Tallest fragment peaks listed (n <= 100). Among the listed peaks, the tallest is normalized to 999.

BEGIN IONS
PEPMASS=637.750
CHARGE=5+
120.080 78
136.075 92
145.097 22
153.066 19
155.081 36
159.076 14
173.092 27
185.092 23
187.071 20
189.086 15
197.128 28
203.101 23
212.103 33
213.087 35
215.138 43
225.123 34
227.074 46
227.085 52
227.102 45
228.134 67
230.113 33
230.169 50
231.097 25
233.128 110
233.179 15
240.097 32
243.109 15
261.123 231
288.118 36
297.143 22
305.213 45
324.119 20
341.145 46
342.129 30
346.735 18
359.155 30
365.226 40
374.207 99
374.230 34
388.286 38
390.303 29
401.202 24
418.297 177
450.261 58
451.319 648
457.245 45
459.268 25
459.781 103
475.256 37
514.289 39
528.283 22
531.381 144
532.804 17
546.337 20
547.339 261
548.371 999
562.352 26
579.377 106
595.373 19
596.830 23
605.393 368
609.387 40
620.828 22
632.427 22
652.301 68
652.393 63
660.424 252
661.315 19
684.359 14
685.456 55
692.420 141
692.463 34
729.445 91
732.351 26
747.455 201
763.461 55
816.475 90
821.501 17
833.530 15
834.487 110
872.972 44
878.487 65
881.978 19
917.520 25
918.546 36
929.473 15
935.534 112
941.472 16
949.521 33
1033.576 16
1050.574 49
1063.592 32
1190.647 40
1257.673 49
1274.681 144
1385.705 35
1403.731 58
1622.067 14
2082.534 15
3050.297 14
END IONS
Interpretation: [TMTpro]-IELSSTQQTEINLPYITADASGPK[TMTpro] - 0.99
Elemental formula: C128[13C]14H232N30[15N]4O47; Calculated mass: 3183.7160 Da; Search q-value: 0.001; Order not shown by the fragments: Q8-I16
Marked peaks: 451.32 (y(1)), 548.37 (y(2)), 605.39 (y(3)), 692.42 (y(4)), 763.46 (y(5)), 878.49 (y(6)), 949.52 (y(7)), 1050.57 (y(8)), 418.30 (b(1)), 547.34 (b(2)), 660.42 (b(3)), 747.46 (b(4)), 834.49 (b(5)), 935.53 (b(6)), 1063.59 (b(7)), 729.45 (b(4)-H2O), 816.48 (b(5)-H2O), 917.52 (b(6)-H2O), 1274.68 (b(9)-H2O), 1403.73 (b(10)-H2O), 390.30 (a(1)), 632.43 (a(3)), 145.10 (internal-TA-CO), 155.08 (internal-GP), 159.08 (internal-AS), 173.09 (internal-TA), 187.07 (internal-AD), 189.09 (internal-ST), 197.13 (internal-IT-H2O), 203.10 (internal-TE-CO), 212.10 (internal-TQ-H2O), 213.09 (internal-TE-H2O), 215.14 (internal-IT), 228.13 (internal-IN), 230.11 (internal-TQ), 231.10 (internal-TE), 233.13 (internal-PY-CO), 261.12 (internal-PY), 288.12 (internal-TAD), 341.15 (internal-QTE-H2O), 359.16 (internal-QTE), 374.21 (internal-LPY), 401.20 (internal-ITAD), 475.26 (internal-PYIT), 661.32 (internal-PYITAD), 136.08 (immonium Y), 305.21 (intact tag)

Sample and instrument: The peptides result from digestion with trypsin. The instrument in this experiment was Orbitrap Exploris 480. Note that fragments of known charge are reported as if singly charged.